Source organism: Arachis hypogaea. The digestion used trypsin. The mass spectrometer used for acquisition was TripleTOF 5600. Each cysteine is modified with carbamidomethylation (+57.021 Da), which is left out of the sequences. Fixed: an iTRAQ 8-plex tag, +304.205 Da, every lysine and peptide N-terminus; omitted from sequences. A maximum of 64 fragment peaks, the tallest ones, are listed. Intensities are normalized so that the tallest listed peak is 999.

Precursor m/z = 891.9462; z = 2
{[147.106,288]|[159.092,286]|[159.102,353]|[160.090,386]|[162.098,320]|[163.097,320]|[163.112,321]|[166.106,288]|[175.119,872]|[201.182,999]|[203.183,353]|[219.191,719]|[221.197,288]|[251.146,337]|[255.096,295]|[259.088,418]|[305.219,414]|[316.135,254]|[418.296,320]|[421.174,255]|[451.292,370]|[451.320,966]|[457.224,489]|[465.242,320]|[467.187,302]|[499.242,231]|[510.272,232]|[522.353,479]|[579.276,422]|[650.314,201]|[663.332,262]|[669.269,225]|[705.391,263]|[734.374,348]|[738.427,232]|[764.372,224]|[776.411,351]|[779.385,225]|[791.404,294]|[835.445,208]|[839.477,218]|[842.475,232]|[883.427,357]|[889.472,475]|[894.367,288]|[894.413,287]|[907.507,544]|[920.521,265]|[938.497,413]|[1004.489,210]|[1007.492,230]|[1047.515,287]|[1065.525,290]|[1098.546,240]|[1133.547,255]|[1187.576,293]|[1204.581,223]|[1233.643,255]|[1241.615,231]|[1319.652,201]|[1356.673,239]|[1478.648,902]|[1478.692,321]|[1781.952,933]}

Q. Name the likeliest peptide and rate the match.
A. CNAEDILLEMDR [0.99]

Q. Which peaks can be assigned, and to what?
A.
175.119	y(1)
776.411	y(6)
889.472	y(7)
1004.489	y(8)
1133.547	y(9)
1204.581	y(10)
465.242	b(1)
579.276	b(2)
650.314	b(3)
1007.492	b(6)
1233.643	b(8)
1187.576	y(10)-NH3
883.427	precursor-NH3^2+

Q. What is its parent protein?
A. Methyltransferase (Ahy_B03g062566, A0A444ZUP3), residues 535 to 546 (other genes whose proteins hold it: 3).